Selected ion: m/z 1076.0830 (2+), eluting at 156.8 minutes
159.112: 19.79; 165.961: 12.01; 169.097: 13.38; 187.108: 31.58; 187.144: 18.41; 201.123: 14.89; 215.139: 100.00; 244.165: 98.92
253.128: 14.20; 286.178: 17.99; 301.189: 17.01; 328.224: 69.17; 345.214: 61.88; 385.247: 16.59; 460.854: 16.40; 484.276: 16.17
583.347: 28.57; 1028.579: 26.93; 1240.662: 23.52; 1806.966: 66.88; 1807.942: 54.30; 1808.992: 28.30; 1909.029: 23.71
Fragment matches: y2 at 244.165, y3 at 345.214, y9 at 1028.579, y11 at 1240.662, b2 at 215.139, b3 at 328.224, b17 at 1806.966, a2 at 187.144
Peptide call: TLLIGLGENPDREGLLDTPK
Estimated probability: 0.90
Error: -3.2 ppm
Explained intensity: 59%
Bond coverage: 6 of 19
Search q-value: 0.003
Observed mass: 2150.151 Da

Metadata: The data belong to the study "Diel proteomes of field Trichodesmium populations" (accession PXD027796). Field populations of the nitrogen-fixing cyanobacterium Trichodesmium were sampled over a diel cycle in the subtropical Atlantic to follow day-night oscillations of the proteome. Colonies were collected in biological triplicate at several time points, and the study asks how photosynthesis and nitrogen fixation can occur together during the day. Hand-picked colonies rinsed in filtered seawater, collected on 0.2 µm filters and flash frozen; SDS protein extraction, tube-gel trypsin digestion; 4 h C18 nanoLC gradient on a Q Exactive HF, MS1 m/z 380-1280, data-dependent acquisition. The sample: organism: Trichodesmium; material: colonies of mixed morphology; setting: open ocean surface, subtropical Atlantic; extract: SDS protein extract, tryptic digest. Peptides were produced with trypsin as the protease. Spectra were acquired on Q Exactive HF.